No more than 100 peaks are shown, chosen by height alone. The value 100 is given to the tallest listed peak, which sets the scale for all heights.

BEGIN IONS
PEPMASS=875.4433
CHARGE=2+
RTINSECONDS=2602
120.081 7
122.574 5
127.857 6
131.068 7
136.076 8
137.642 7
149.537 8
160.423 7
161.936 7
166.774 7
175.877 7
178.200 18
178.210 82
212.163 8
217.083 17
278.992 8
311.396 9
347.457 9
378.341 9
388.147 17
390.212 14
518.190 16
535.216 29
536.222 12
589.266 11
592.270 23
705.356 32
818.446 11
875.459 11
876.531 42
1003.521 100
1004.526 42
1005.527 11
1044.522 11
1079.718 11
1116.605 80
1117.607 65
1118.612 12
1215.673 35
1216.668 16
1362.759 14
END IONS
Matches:
1. DTGNFVIGQILSDQSR (prob. 0.99)
Theoretical neutral mass: 1748.8693 Da | Precursor mass error: +1.6 ppm | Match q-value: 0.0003 | Neutral mass: 1748.872 Da | Order not shown by the fragments: D1-T2, G3-N4, G8-Q9, S12-D13, Q14-R16
Annotated peaks: 390.212 y3 | 592.270 y5 | 705.356 y6 | 818.446 y7 | 1003.521 y9 | 1116.605 y10 | 1215.673 y11 | 217.083 b2 | 388.147 b4 | 535.216 b5 | 518.190 b5-NH3 | 120.081 imm. F | 536.222 b5 isotope | 1004.526 y9 isotope | 1005.527 y9 2nd isotope | 1117.607 y10 isotope | 1118.612 y10 2nd isotope | 1216.668 y11 isotope

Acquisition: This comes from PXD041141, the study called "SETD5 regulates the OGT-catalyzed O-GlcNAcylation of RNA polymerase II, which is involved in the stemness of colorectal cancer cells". The sample was prepared from Homo sapiens. Sample details: material: cells; genotype: overexpression of Flag-tagged SETD5 and OGT; treatment: Thiamet-G (OGA inhibitor); extract: anti-FLAG immunoprecipitation, SETD5 gel band in-gel tryptic digest. enzyme=trypsin. The mass spectrometer used was Orbitrap Fusion Lumos, with HCD as the fragmentation method.